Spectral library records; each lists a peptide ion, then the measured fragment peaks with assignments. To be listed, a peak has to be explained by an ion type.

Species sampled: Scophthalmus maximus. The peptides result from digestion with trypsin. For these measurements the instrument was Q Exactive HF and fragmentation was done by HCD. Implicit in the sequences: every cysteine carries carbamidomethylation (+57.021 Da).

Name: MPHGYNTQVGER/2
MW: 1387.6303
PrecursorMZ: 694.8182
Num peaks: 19
110.071 22 immonium H
136.076 3 immonium Y
175.119 6 y1
195.087 8 int(HG)
201.105 3 a2
235.118 4 int(PH)
348.148 3 b3-H2O
366.158 6 b3
571.766 5 y10-H2O++
572.273 7 y10-H2O++ isotope
580.775 100 y10++
620.293 5 y11-H2O++
629.302 10 y11++
685.819 28 parent-H2O++
689.349 3 y6
803.395 6 y7
966.464 9 y8
1023.490 31 y9
1160.543 13 y10
Assignment confidence: strong

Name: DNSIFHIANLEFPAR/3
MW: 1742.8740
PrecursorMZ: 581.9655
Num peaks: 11
110.072 50 immonium H
120.081 100 immonium F
172.107 18 y3++
175.119 41 y1
230.078 42 b2
343.209 40 y3
490.279 64 y4
619.318 50 y5
657.854 20 y11++
846.450 28 y7
917.485 28 y8
Assignment confidence: very strong

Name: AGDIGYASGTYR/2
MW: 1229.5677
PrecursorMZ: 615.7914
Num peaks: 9
136.076 21 immonium Y
175.119 13 y1
244.093 49 b3
496.254 7 y4
583.282 17 y5
654.319 31 y6
817.383 28 y7
874.406 100 y8
987.485 8 y9
Assignment confidence: very strong

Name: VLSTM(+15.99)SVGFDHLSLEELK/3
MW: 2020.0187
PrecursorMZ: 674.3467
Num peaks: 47
110.071 9 immonium H
120.081 5 immonium F
129.102 12 y1-H2O
130.086 6 y1-NH3
147.113 15 y1
161.092 5 int(ST-CO)
173.129 4 int(LS-CO)
185.165 100 a2
189.087 5 int(ST)
201.124 6 int(LS)
213.160 37 b2
249.090 4 int(TM(+15.99))
260.197 18 y2
300.193 5 b3
318.112 4 int(STM(+15.99)-H2O)
336.123 4 int(STM(+15.99))
383.231 3 b4-H2O
389.239 5 y3
423.155 4 int(STM(+15.99)S)
518.282 4 y4
574.621 5 y15+++
631.368 4 y5
644.333 17 y11++
668.337 4 parent-H2O+++
693.873 8 y12++
718.398 18 y6
728.372 4 y13-H2O++
737.383 21 y13++
801.903 3 y14-H2O++
810.901 18 y14++
829.424 5 y15-CH4SO++
831.484 8 y7
852.428 3 y15-H2O++
861.423 13 y15++
872.940 22 y16-CH4SO++
895.931 8 y16-H2O++
904.941 59 y16++
929.484 5 y17-CH4SO++
961.484 8 y17++
961.984 12 y17++ isotope
968.546 8 y8
1083.571 8 y9
1230.648 7 y10
1287.653 31 y11
1386.725 3 y12
1387.718 4 y12 isotope
1473.772 8 y13
Assignment confidence: very strong